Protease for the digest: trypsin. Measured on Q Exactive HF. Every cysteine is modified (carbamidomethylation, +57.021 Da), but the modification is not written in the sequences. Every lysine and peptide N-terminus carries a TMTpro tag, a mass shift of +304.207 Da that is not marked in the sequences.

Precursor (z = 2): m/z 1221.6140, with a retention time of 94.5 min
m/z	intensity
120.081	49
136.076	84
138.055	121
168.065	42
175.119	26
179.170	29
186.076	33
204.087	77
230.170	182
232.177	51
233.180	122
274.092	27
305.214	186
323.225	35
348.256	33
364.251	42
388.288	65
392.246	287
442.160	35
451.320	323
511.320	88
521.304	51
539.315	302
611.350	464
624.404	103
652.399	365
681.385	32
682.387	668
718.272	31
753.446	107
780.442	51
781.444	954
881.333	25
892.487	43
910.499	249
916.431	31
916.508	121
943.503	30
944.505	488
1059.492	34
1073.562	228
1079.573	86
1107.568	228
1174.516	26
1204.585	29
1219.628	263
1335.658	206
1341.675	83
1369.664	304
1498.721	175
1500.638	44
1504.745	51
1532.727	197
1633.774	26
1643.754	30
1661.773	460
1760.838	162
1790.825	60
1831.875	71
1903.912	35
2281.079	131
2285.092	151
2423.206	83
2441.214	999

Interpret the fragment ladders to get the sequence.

The precursor m/z of 1221.6140 at charge 2+ translates to a neutral mass of 2441.213 Da.

For the y series, read from the C-terminus and start from water plus a proton (19.018):
y1 451.320: +432.302 = K(+304.21)
y2 611.350: +160.030 = C(+57.02)
y3 682.387: +71.037 = A
y5 910.499: +228.112 = tentatively D + L/I, or E + V, or M + P, order unknown
y6 1073.562: +163.063 = Y
y8 1335.658: +262.096 = tentatively D + F, or M + M, order unknown
y9 1498.721: +163.063 = Y
y11 1790.825: +292.104 = tentatively E + Y, order unknown
y12 1903.912: +113.087 = L/I
The whole peptide (MH+) lies 538.31 above the last y ion, matching tentatively A + Y, or F + S, or H + P, after taking off the terminal +304.21, order unknown

The b series is read from the N-terminus and starts from a proton (1.007):
b1 392.246: +391.239 = S with the terminal +304.21
b2 539.315: +147.069 = F
b3 652.399: +113.084 = L/I
b4 781.444: +129.045 = E
b5 944.505: +163.061 = Y
b6 1107.568: +163.063 = Y
b8 1369.664: +262.096 = tentatively D + F, or M + M, order unknown
b9 1532.727: +163.063 = Y
b10 1661.773: +129.046 = E
b11 1760.838: +99.065 = V
b12 1831.875: +71.037 = A
Subtract the last b ion from the whole peptide (MH+, less water): 592.34 = tentatively C(+57.02) + K(+304.21), order unknown

Combined: SFLEYY<262.096>YEVACK. These steps give only the mass of each gap. I and L are not distinguished.

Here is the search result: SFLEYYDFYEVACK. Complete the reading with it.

The gap of 262.096 is DF, calculated 262.095.
Calculated mass 2441.211 Da; observed 2441.213 Da.

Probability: 0.99
Fragment ions: {"y_1": 451.320, "y_2": 611.350, "y_3": 682.387, "y_5": 910.499, "y_6": 1073.562, "y_8": 1335.658, "y_9": 1498.721, "y_11": 1790.825, "y_12": 1903.912, "b_1": 392.246, "b_2": 539.315, "b_3": 652.399, "b_4": 781.444, "b_5": 944.505, "b_6": 1107.568, "b_8": 1369.664, "b_9": 1532.727, "b_10": 1661.773, "b_11": 1760.838, "b_12": 1831.875, "y_5-H2O": 892.487, "b_2-H2O": 521.304, "b_7-H2O": 1204.585, "b_10-H2O": 1643.754, "a_1": 364.251, "a_2": 511.320, "a_3": 624.404, "a_4": 753.446, "a_5": 916.508, "a_6": 1079.573, "a_8": 1341.675, "a_10": 1633.774, "int(YYD)": 442.160, "Imm-F": 120.081, "Imm-Y": 136.076, "whole tag": 305.214}